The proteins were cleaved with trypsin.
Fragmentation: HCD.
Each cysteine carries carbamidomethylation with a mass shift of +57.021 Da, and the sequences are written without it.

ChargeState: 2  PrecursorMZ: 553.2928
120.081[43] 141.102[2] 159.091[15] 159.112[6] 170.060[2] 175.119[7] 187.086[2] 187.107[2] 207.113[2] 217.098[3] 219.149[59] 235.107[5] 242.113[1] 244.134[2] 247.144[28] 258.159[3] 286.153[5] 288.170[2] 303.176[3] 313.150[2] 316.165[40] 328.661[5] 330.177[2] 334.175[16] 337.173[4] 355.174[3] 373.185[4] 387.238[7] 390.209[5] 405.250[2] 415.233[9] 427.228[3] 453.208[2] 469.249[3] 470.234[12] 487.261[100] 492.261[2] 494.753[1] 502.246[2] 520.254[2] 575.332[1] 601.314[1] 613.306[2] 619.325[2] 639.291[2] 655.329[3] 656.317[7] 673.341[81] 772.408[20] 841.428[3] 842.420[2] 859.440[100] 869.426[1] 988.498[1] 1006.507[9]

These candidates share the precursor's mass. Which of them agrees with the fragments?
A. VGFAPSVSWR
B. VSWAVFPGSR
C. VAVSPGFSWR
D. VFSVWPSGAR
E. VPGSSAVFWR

Answer: D
Counting the matched b and y ions gives 2 for A, 4 for B, 2 for C, 13 for D and 2 for E.

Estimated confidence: 99%
Peaks accounted for: 120.081 = imm F, 159.091 = imm W, 159.112 = internal SV-CO, 175.119 = y1, 187.107 = internal SV, 207.113 = internal FS-CO, 217.098 = internal FS-H2O, 219.149 = a2, 235.107 = internal FS, 242.113 = internal PSG, 244.134 = y5 2+, 247.144 = b2, 286.153 = y3-NH3, 303.176 = y3, 313.150 = internal PSGA, 316.165 = b3-H2O, 328.661 = y6-NH3 2+, 334.175 = b3, 337.173 = y6 2+, 373.185 = y4-NH3, 390.209 = y4, 415.233 = b4-H2O, 469.249 = y5-H2O, 470.234 = y5-NH3, 487.261 = y5, 494.753 = y9-H2O 2+, 520.254 = internal FSVW, 601.314 = b5-H2O, 619.325 = b5, 655.329 = y6-H2O, 656.317 = y6-NH3, 673.341 = y6, 772.408 = y7, 841.428 = y8-H2O, 842.420 = b8-H2O, 859.440 = y8, 988.498 = y9-H2O, 1006.507 = y9